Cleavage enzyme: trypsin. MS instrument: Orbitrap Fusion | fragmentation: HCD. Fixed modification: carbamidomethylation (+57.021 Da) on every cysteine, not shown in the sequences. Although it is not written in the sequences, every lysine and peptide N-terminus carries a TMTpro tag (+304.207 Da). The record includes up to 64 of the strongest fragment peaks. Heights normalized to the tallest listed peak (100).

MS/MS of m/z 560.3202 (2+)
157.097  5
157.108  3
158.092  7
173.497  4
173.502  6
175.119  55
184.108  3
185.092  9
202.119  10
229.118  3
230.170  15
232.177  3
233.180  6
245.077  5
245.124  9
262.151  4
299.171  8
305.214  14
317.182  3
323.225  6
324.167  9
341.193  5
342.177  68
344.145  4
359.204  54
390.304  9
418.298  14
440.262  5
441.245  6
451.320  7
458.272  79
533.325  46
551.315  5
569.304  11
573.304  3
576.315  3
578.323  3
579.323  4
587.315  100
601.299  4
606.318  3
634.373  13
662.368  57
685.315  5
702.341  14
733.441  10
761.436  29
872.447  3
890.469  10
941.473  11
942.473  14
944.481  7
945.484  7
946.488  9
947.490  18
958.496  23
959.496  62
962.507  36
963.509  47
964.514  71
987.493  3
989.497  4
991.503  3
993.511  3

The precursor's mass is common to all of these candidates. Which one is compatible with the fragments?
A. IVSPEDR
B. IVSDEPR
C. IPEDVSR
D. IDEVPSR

D = IDEVPSR.

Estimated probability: 99%
Peak labels: 587.315 = y5 | 458.272 = y4 | 342.177 = y3-NH3 | 662.368 = b3 | 175.119 = y1 | 359.204 = y3 | 533.325 = b2 | 761.436 = b4 | 418.298 = b1 | 305.214 = tag ion | 702.341 = y6 | 634.373 = a3 | 569.304 = y5-H2O | 733.441 = a4 | 245.124 = y2-NH3 | 390.304 = a1 | 185.092 = internal PS | 158.092 = y1-NH3 | 441.245 = y4-NH3 | 245.077 = internal DE | 440.262 = y4-H2O | 157.097 = internal PS-CO | 551.315 = p-H2O 2+ | 685.315 = y6-NH3 | 341.193 = y3-H2O | 262.151 = y2 | 344.145 = internal DEV | 157.108 = y1-H2O | 229.118 = internal EV